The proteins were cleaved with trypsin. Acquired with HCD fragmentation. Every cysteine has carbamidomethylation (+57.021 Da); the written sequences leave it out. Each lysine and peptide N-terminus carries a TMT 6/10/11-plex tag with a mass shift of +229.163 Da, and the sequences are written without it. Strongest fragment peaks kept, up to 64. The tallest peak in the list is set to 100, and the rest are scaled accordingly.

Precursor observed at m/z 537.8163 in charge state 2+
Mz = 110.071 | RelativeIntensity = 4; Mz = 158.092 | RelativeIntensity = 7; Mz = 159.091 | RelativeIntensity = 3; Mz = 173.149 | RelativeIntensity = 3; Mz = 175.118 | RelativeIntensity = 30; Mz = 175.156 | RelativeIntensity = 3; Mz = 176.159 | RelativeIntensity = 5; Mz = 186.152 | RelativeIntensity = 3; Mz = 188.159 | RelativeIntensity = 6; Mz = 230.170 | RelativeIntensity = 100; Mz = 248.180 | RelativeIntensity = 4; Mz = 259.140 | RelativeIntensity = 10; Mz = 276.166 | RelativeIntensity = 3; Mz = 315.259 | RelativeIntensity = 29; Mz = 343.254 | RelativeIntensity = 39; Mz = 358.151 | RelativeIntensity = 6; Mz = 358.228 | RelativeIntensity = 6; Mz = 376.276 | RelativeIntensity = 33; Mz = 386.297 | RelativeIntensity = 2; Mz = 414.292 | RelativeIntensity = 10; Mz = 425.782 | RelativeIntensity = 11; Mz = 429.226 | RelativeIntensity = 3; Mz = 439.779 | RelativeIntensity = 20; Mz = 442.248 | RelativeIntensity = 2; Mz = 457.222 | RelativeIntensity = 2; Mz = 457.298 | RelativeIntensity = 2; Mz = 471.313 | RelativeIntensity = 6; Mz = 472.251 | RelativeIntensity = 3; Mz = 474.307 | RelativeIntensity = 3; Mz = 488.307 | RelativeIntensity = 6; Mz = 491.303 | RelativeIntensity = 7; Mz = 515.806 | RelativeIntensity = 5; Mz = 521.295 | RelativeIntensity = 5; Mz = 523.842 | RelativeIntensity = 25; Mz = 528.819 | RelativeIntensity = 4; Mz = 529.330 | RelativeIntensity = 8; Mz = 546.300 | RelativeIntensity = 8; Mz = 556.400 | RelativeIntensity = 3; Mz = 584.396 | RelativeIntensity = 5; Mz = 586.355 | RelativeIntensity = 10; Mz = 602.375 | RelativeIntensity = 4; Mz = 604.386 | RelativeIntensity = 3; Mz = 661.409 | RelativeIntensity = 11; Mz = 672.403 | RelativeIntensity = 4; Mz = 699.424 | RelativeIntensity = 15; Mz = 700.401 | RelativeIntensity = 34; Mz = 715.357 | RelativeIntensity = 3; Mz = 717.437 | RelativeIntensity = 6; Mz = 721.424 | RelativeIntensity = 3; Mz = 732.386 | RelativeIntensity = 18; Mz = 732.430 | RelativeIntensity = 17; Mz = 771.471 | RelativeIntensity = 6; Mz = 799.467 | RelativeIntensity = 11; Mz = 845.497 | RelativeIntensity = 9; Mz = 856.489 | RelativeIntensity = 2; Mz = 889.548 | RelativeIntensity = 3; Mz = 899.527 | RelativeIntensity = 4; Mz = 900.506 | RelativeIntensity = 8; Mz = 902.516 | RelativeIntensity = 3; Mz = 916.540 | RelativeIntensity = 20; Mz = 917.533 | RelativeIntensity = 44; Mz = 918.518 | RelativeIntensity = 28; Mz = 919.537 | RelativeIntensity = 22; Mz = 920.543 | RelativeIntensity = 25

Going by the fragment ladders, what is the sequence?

The precursor is at m/z 537.8163, its charge is 2+, and its neutral mass is 1073.618 Da.

From a start of water plus a proton (19.018), the y ions read from the C-terminal end:
y1 175.118: +156.100 = R
y2 276.166: +101.048 = T
y 546.300: +270.134 = maybe N + R; order not shown
y 732.386: +186.086 = W
Last y ion to whole peptide (MH+): 342.24 = L/I with the terminal +229.16

b series, N-terminal residue first, counted from a proton (1.007):
b1 343.254: +342.247 = L/I with the terminal +229.16
b2 529.330: +186.076 = W
b3 586.355: +57.025 = G
b4 700.401: +114.046 = N
b5 799.467: +99.066 = V
b6 900.506: +101.039 = T
What remains between the final b ion and the whole peptide (MH+, less water)? 156.11 = R

The peptide comes out as IWGNVTR, calculated mass 1073.618 Da. Caveat: nothing in these steps tells L from I.

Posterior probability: 99%
Fragment matches:
whole tag 230.170
b1 343.254
b4 700.401
y1 175.118
a1 315.259
y6 732.386
b5 799.467
y2-NH3 259.140
b3 586.355
b2 529.330
y5 546.300
b6 900.506
y1-NH3 158.092
a5 771.471
int WGN 358.151
a4 672.403
prec-H2O^2+ 528.819
y2 276.166
imm. W 159.091
y6-NH3 715.357
y4-NH3 472.251
int WGNV 457.222